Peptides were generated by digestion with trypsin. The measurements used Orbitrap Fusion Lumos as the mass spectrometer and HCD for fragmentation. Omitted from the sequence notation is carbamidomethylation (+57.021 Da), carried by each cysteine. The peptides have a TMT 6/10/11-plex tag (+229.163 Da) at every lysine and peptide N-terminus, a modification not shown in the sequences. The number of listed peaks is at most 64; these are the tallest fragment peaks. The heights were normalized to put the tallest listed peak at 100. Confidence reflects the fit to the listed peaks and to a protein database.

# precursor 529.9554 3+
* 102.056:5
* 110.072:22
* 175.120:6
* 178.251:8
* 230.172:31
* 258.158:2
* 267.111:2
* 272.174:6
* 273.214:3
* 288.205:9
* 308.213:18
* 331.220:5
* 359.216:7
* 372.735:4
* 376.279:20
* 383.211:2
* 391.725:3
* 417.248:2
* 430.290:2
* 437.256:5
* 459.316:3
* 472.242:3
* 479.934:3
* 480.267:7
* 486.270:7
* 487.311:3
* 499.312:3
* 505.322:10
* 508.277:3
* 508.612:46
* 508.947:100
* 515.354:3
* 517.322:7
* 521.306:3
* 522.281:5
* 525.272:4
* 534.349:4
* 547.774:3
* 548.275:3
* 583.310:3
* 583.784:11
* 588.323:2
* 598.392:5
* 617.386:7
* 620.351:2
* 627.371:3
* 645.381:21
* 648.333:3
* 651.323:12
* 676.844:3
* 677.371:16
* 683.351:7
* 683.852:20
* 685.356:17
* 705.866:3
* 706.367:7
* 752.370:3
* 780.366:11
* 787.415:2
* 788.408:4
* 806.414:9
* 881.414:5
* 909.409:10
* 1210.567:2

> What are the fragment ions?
{"imm. E": 102.056, "imm. H": 110.072, "whole tag": 230.172, "y1": 376.279, "b5-NH3^2": 383.211, "b5^2": 391.725, "b2": 430.290, "y6^2": 472.242, "y2-H2O": 487.311, "b3-H2O": 499.312, "y2": 505.322, "b3": 517.322, "a4": 617.386, "y3": 620.351, "b4-H2O": 627.371, "b4": 645.381, "y4": 677.371, "y5-H2O": 788.408, "y5": 806.414}

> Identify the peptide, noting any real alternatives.
ISSQHEGDEK (prob. 0.99)